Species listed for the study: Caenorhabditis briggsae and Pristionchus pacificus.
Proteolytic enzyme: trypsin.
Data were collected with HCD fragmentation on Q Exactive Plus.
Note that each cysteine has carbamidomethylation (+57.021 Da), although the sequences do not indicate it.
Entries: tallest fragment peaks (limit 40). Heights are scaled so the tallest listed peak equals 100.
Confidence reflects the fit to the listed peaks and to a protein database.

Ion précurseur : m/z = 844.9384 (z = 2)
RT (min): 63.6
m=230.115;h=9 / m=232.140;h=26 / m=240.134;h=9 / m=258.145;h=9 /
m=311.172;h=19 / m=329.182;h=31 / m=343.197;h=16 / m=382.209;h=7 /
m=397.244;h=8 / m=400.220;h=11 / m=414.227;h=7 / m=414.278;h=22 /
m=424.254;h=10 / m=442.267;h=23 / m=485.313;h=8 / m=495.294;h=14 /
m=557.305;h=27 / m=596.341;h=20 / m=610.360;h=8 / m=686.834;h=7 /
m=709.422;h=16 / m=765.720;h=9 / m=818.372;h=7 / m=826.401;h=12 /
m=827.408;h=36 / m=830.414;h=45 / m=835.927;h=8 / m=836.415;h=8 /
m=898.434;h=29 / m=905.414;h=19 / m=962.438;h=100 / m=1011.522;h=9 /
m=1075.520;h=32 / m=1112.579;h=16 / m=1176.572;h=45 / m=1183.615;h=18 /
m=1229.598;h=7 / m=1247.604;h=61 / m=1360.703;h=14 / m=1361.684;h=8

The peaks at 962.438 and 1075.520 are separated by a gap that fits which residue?
The residue mass of leucine or isoleucine (L/I) is 113.084, which matches the gap of 113.082.

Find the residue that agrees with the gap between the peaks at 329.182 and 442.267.
The peaks are 113.085 apart, matching leucine or isoleucine (L/I) with residue mass 113.084.

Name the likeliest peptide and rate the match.
1) VGTAIATIGSNM[+15.9949]PEVGR [0.99]

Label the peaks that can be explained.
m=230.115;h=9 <GTA internal> / m=232.140;h=26 <y2> / m=240.134;h=9 <b3-H2O> / m=258.145;h=9 <b3> /
m=311.172;h=19 <b4-H2O> / m=329.182;h=31 <b4> / m=343.197;h=16 <GTAI internal> / m=382.209;h=7 <unassigned> /
m=397.244;h=8 <unassigned> / m=400.220;h=11 <unassigned> / m=414.227;h=7 <unassigned> / m=414.278;h=22 <unassigned> /
m=424.254;h=10 <b5-H2O> / m=442.267;h=23 <b5> / m=485.313;h=8 <unassigned> / m=495.294;h=14 <b6-H2O> /
m=557.305;h=27 <y5> / m=596.341;h=20 <b7-H2O> / m=610.360;h=8 <unassigned> / m=686.834;h=7 <unassigned> /
m=709.422;h=16 <b8-H2O> / m=765.720;h=9 <unassigned> / m=818.372;h=7 <unassigned> / m=826.401;h=12 <unassigned> /
m=827.408;h=36 <unassigned> / m=830.414;h=45 <unassigned> / m=835.927;h=8 <precursor-H2O²⁺> / m=836.415;h=8 <precursor-NH3²⁺> /
m=898.434;h=29 <y9-CH4SO> / m=905.414;h=19 <y8> / m=962.438;h=100 <y9> / m=1011.522;h=9 <y10-CH4SO> /
m=1075.520;h=32 <y10> / m=1112.579;h=16 <unassigned> / m=1176.572;h=45 <y11> / m=1183.615;h=18 <y12-CH4SO> /
m=1229.598;h=7 <unassigned> / m=1247.604;h=61 <y12> / m=1360.703;h=14 <y13> / m=1361.684;h=8 <unassigned>